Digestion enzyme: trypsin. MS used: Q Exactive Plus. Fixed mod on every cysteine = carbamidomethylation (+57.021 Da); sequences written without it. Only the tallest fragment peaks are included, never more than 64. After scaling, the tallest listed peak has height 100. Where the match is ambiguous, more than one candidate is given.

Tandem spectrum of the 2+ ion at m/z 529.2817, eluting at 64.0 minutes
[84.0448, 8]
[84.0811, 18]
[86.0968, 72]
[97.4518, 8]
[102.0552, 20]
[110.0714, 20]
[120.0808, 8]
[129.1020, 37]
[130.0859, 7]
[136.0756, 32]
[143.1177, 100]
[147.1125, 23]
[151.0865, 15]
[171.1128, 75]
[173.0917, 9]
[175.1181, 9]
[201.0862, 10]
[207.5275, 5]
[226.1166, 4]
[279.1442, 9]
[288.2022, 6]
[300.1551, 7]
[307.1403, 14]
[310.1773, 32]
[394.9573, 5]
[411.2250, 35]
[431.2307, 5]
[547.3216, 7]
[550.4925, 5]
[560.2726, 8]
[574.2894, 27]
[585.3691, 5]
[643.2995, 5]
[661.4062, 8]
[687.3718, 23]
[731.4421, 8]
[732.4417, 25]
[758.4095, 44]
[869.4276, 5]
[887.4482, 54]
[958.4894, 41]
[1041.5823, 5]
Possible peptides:
#1 VAEALYTYK (0.99)
Modifications: none
Monoisotopic mass: 1056.5492 Da
Intensity explained: 78%
Protein match: Ribonucleoside-diphosphate reductase (PBANKA_0611600, A0A509AGN9)
Protein positions: 137-145
Protein's organism: Plasmodium berghei
Order not shown by the fragments: none
Labelled peaks: y1 = 147.1125; y2 = 310.1773; y3 = 411.2250; y4 = 574.2894; y5 = 687.3718; y6 = 758.4095; y7 = 887.4482; y8 = 958.4894; b2 = 171.1128; b3 = 300.1551; y1-H2O = 129.1020; y1-NH3 = 130.0859; a2 = 143.1177; int. AE-CO = 173.0917; int. AE = 201.0862; Imm-E-H2O = 84.0448; Imm-K-NH3 = 84.0811; Imm-L/I = 86.0968; Imm-E = 102.0552; Imm-Y = 136.0756